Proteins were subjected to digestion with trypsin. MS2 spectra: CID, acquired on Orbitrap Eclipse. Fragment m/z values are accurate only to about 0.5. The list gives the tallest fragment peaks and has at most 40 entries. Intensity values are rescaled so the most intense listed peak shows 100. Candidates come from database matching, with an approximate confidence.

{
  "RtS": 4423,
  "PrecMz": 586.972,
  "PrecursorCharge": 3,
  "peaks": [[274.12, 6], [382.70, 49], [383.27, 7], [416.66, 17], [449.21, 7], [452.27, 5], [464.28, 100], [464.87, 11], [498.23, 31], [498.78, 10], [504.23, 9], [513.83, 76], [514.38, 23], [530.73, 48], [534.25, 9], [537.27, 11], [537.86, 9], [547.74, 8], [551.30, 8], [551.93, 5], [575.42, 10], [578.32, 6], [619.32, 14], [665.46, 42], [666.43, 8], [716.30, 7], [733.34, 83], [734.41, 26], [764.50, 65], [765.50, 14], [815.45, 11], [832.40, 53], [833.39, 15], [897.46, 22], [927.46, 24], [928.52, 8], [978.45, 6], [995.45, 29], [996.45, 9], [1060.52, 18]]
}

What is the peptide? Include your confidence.
[TMTpro]-FVNVYVNDDDVR
Estimated confidence: 0.99
Alternatives: n/a

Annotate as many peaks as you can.
y2 274.12, y4 504.23, y5 619.32, y6 733.34, y7 832.40, y7 2+ 416.66, y8 995.45, y8 2+ 498.23, y9 2+ 547.74, b1 452.27, b2 551.30, b3 665.46, b4 764.50, b5 927.46, b5 2+ 464.28, b6 2+ 513.83, y6-NH3 716.30, y8-NH3 978.45, b3 iso1 666.43, y6 iso1 734.41, b4 iso1 765.50, y7 iso1 833.39, b5 iso1 928.52, y8 iso1 996.45

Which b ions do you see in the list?
b1, b2, b3, b4, b5 and b6.

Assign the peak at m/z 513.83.
m/z 513.83 is identified as b6 2+, representing the first 6 residues (FVNVYV), charge 2+.

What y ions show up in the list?
y2, y4, y5, y6, y7, y8 and y9.